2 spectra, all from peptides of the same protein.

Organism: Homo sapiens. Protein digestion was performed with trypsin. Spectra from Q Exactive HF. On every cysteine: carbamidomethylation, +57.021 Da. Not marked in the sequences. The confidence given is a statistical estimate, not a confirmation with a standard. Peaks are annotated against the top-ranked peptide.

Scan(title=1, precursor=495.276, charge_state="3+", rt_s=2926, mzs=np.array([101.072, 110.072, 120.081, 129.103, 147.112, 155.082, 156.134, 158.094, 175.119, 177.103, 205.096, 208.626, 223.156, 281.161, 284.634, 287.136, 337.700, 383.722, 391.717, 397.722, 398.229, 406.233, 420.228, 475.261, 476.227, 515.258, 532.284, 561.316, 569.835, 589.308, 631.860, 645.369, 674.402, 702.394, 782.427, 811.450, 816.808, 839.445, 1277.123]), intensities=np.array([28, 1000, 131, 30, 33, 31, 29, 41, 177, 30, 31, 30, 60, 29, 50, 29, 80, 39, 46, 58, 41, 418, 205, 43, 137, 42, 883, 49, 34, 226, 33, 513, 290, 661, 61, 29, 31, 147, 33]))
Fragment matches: 175.12 -> y1 +R, 475.26 -> y4 +TQA, 532.28 -> y5 +G, 645.37 -> y6 +I, 782.43 -> y7 +H, 391.72 -> y7^2, 205.10 -> b2 +GF, 476.23 -> b4 +RD, 589.31 -> b5 +L, 702.39 -> b6 +L, 839.45 -> b7 +H, 420.23 -> b7^2, 158.09 -> y1-NH3, 515.26 -> y5-NH3, 631.86 -> y11-NH3^2, 177.10 -> a2, 561.32 -> a5, 674.40 -> a6, 287.14 -> int. GTQ, 101.07 -> immonium Q, 110.07 -> immonium H, 120.08 -> immonium F
Shortlist: {"GFRDLLHIGTQAR": "99%"}

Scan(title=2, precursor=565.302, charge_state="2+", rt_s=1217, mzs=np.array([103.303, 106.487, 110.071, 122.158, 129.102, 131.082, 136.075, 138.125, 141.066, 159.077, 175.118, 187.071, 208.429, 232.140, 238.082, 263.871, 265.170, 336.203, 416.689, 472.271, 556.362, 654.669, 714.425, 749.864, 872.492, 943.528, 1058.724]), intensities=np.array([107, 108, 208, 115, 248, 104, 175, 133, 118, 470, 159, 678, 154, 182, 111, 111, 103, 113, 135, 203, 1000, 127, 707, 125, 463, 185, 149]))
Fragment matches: 175.12 -> y1 +R, 232.14 -> y2 +G, 556.36 -> y5 +PVK, 714.43 -> y7 +GT, 872.49 -> y9 +GT, 943.53 -> y10 +A, 472.27 -> y10^2, 187.07 -> b2 +GE, 159.08 -> a2
Shortlist: {"GEAGTGTPVKGR": "99%"}

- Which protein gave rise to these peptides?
  5-oxoprolinase (OPLAH, O14841).

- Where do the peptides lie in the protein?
  GFRDLLHIGTQAR (103-115), GEAGTGTPVKGR (145-156).

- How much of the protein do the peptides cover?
  In residues: 25 of 1288, or 2%.